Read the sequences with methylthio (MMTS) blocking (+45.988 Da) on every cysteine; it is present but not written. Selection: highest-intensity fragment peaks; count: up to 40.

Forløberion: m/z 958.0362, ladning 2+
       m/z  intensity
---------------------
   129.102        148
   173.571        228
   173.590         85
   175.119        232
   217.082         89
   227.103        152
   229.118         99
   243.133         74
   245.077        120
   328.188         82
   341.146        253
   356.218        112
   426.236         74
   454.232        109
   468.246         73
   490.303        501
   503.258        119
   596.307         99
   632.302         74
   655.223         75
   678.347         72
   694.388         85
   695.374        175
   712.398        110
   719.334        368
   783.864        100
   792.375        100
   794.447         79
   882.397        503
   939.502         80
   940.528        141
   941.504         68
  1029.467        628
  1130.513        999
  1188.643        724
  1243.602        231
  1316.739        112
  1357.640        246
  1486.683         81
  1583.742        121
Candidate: DLVASLKPGTQVMVLSTR
Confidence: strong, 90%
Calculated mass: 1914.0608 Da; Mass error: -1.6 ppm; Protein match: Sec1 family domain-containing protein 2 (Scfd2, Q8BTY8); Protein's organism: Mus musculus
Peak labels:
- 175.119: y1+
- 229.118: b2+
- 328.188: b3+
- 468.246: b5-H2O+
- 794.447: y15++
- 1188.643: y11+
- 1316.739: y12+

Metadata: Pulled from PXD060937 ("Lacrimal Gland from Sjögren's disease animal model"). The sample under study is from Mus musculus. Sample details: material: lacrimal gland; strain: NOR/LtJ (NOD-derived); health: Sjögren's disease model (dry eye); time: 38 weeks of age; extract: urea lysate, S-Trap tryptic digest. Digested with trypsin. Peptides were fragmented with HCD and the spectra were recorded on Orbitrap Fusion ETD.